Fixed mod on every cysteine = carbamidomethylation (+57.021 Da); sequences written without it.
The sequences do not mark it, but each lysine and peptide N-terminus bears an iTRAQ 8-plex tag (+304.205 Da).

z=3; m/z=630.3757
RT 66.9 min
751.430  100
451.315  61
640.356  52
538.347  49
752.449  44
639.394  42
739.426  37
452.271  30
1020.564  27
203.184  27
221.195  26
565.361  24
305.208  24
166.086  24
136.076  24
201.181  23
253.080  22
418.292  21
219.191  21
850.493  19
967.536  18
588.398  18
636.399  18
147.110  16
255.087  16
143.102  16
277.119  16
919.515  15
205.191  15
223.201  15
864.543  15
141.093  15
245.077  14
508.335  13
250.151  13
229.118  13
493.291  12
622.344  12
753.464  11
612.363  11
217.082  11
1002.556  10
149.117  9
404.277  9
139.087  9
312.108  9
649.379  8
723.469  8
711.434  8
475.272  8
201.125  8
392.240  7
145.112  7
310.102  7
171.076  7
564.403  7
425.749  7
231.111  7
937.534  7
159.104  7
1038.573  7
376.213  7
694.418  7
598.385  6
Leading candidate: ILGYIVEMQSK (90%)
PTMs: only the fixed ones
Formula: C72[13C]14H145N19[15N]2O23S
Mass error: +5.3 ppm
Intensity explained: 19%
Cleavages seen: 5 of 10
Interpreted peaks:
751.430  100 (n/a)
451.315  61 (y1)
640.356  52 (n/a)
538.347  49 (y2)
752.449  44 (n/a)
639.394  42 (n/a)
739.426  37 (n/a)
452.271  30 (n/a)
1020.564  27 (n/a)
203.184  27 (n/a)
221.195  26 (n/a)
565.361  24 (n/a)
305.208  24 (intact tag)
166.086  24 (n/a)
136.076  24 (imm(Y))
201.181  23 (n/a)
253.080  22 (n/a)
418.292  21 (b1)
219.191  21 (n/a)
850.493  19 (n/a)
967.536  18 (n/a)
588.398  18 (b3)
636.399  18 (n/a)
147.110  16 (n/a)
255.087  16 (n/a)
143.102  16 (n/a)
277.119  16 (n/a)
919.515  15 (n/a)
205.191  15 (n/a)
223.201  15 (n/a)
864.543  15 (b5)
141.093  15 (n/a)
245.077  14 (n/a)
508.335  13 (n/a)
250.151  13 (n/a)
229.118  13 (n/a)
493.291  12 (n/a)
622.344  12 (n/a)
753.464  11 (n/a)
612.363  11 (n/a)
217.082  11 (n/a)
1002.556  10 (n/a)
149.117  9 (n/a)
404.277  9 (n/a)
139.087  9 (n/a)
312.108  9 (n/a)
649.379  8 (y3-NH3)
723.469  8 (n/a)
711.434  8 (n/a)
475.272  8 (n/a)
201.125  8 (n/a)
392.240  7 (n/a)
145.112  7 (n/a)
310.102  7 (n/a)
171.076  7 (n/a)
564.403  7 (n/a)
425.749  7 (n/a)
231.111  7 (n/a)
937.534  7 (n/a)
159.104  7 (n/a)
1038.573  7 (n/a)
376.213  7 (n/a)
694.418  7 (n/a)
598.385  6 (n/a)

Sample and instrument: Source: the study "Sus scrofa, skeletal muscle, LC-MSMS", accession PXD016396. This sample is of Sus scrofa domesticus origin. Conditions of this sample: run type: fraction series; strain: Duroc x Landrace x Large White crossbred; material: longissimus dorsi skeletal muscle; multiplexed diets: control (1.31% lysine), lysine deficiency (0.83% lysine), lysine rescue, pooled reference; fraction: 10. Proteins were cut into peptides with trypsin. MS2 spectra: HCD, acquired on Orbitrap Fusion.